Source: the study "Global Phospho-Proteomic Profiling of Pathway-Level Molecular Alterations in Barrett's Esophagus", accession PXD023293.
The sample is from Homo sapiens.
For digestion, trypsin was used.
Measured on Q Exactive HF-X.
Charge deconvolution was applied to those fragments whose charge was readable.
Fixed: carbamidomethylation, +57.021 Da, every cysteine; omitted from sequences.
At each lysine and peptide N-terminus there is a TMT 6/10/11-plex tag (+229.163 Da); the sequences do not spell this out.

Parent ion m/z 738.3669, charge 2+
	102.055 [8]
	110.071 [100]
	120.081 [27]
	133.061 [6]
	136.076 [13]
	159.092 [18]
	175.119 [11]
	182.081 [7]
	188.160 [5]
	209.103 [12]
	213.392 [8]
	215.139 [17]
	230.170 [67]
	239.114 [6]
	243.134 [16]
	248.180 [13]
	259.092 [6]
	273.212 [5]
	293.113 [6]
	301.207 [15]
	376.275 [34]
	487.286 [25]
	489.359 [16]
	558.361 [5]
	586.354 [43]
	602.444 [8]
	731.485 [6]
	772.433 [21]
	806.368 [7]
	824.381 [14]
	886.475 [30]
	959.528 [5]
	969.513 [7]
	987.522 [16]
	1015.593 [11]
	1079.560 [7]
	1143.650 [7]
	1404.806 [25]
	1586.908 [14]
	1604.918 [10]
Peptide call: AWVWNTHADF
Probability correct: 0.99
Mods: only the fixed ones; Monoisotopic mass: 1474.7196 Da; Precursor error: -0.3 ppm; Intensity explained: 59%; Bond coverage: 6 of 9; Species: Homo sapiens; Termini: one end was not made by the enzyme; Order taken from the database: H7-F10
Annotation:
  110.071 immonium H
  230.170 cleaved tag
  586.354 b(3)
  886.475 b(5)
  120.081 immonium F
  487.286 b(2)
  772.433 b(4)
  159.092 immonium W
  987.522 b(6)
  301.207 b(1)
  209.103 internal HA
  969.513 b(6)-H2O
  239.114 internal TH
  558.361 a(3)
  959.528 a(6)
  273.212 a(1)